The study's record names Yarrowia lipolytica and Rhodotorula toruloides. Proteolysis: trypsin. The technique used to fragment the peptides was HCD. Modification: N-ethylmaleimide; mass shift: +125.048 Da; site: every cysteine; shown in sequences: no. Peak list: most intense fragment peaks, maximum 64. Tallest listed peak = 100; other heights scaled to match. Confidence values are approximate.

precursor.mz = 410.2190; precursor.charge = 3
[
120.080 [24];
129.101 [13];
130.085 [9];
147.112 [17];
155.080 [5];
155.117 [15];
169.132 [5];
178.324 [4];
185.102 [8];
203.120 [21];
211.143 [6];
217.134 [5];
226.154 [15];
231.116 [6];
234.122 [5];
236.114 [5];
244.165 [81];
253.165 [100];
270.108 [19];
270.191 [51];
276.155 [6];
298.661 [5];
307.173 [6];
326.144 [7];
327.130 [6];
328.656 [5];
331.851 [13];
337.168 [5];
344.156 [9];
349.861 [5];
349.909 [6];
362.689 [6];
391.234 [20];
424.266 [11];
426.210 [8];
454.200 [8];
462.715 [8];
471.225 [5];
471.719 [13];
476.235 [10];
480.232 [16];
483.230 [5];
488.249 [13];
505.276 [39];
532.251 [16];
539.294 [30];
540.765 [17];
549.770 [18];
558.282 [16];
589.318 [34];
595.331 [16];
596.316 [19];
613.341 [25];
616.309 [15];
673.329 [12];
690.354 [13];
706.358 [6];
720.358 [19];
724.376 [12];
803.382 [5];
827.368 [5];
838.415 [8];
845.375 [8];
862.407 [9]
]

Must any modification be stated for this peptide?
Nope.

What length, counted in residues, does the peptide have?
The peptide is 11 residues long.

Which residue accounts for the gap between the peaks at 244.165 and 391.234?
The spacing comes out at 147.069. That corresponds to phenylalanine (F), residue mass 147.068.

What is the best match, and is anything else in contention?
IRPGDGQNFPK
Est. probability: 0.99
Competing matches: nothing close

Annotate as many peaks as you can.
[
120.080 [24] [imm(F)];
129.101 [13] [y1-H2O];
130.085 [9] [y1-NH3];
147.112 [17] [y1];
155.080 [5] [PG internal];
155.117 [15] [n/a];
169.132 [5] [n/a];
178.324 [4] [n/a];
185.102 [8] [n/a];
203.120 [21] [n/a];
211.143 [6] [n/a];
217.134 [5] [n/a];
226.154 [15] [y2-H2O];
231.116 [6] [n/a];
234.122 [5] [n/a];
236.114 [5] [n/a];
244.165 [81] [y2];
253.165 [100] [b2-NH3];
270.108 [19] [PGD internal];
270.191 [51] [b2];
276.155 [6] [n/a];
298.661 [5] [b6^2];
307.173 [6] [n/a];
326.144 [7] [n/a];
327.130 [6] [PGDG internal];
328.656 [5] [n/a];
331.851 [13] [n/a];
337.168 [5] [y6-NH3^2];
344.156 [9] [n/a];
349.861 [5] [n/a];
349.909 [6] [n/a];
362.689 [6] [b7^2];
391.234 [20] [y3];
424.266 [11] [b4];
426.210 [8] [RPGD internal];
454.200 [8] [n/a];
462.715 [8] [n/a];
471.225 [5] [y9-H2O^2];
471.719 [13] [y9-NH3^2];
476.235 [10] [n/a];
480.232 [16] [y9^2];
483.230 [5] [n/a];
488.249 [13] [y4-NH3];
505.276 [39] [y4];
532.251 [16] [n/a];
539.294 [30] [b5];
540.765 [17] [n/a];
549.770 [18] [y10-NH3^2];
558.282 [16] [y10^2];
589.318 [34] [n/a];
595.331 [16] [n/a];
596.316 [19] [b6];
613.341 [25] [n/a];
616.309 [15] [y5-NH3];
673.329 [12] [y6-NH3];
690.354 [13] [y6];
706.358 [6] [b7-H2O];
720.358 [19] [n/a];
724.376 [12] [b7];
803.382 [5] [n/a];
827.368 [5] [n/a];
838.415 [8] [b8];
845.375 [8] [y8-NH3];
862.407 [9] [y8]
]

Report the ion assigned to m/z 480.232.
m/z 480.232: y9^2, the last 9 residues (PGDGQNFPK), charge 2+.

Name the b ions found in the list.
b2, b4, b5, b6, b7 and b8.